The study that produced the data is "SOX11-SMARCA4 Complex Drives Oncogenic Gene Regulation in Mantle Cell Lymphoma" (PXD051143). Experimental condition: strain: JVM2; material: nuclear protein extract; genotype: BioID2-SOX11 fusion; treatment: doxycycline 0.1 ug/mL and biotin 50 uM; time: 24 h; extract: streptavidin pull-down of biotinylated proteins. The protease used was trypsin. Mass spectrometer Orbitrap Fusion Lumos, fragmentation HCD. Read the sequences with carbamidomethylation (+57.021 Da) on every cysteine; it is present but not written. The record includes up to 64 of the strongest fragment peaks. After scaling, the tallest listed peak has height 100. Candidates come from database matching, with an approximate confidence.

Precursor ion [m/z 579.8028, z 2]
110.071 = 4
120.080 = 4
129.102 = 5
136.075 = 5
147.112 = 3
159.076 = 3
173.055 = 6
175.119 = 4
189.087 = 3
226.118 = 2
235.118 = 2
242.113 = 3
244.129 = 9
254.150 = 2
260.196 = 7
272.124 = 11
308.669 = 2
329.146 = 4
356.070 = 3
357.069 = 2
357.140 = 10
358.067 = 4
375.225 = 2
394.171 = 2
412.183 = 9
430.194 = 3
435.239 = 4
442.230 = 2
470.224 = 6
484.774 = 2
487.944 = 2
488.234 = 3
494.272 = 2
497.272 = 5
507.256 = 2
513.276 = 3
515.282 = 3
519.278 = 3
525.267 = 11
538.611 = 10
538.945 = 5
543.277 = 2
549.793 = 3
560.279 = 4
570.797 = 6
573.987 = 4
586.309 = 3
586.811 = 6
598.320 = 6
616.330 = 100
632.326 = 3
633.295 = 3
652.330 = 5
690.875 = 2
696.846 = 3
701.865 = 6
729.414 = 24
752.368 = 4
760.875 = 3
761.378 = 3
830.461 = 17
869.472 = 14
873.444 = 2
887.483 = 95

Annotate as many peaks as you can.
{"y1-H2O": 129.102, "y1": 147.112, "int GT": 159.076, "b2": 173.055, "int PGS": 242.113, "a3": 244.129, "y2": 260.196, "b3": 272.124, "y6++": 308.669, "b4": 329.146, "int PGSD": 357.140, "y3": 375.225, "b5-H2O": 412.183, "b5": 430.194, "y9-H2O++": 435.239, "int PGSDL": 470.224, "y10-H2O++": 484.774, "a6": 515.282, "y5": 519.278, "b6-H2O": 525.267, "b6": 543.277, "p-H2O++": 570.797, "y6-H2O": 598.320, "y6": 616.330, "y7": 729.414, "y8": 830.461, "y9-H2O": 869.472, "y9": 887.483}

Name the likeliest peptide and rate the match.
DGVGTLPGSDLK (0.99)

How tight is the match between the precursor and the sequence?
Taking 579.8037 as the calculated m/z, the error equals -1.5 ppm.

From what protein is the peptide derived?
Lethal(3)malignant brain tumor-like protein 3 (L3MBTL3, Q96JM7), residues 23 to 34.

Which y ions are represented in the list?
y1, y2, y3, y5, y6, y7, y8 and y9.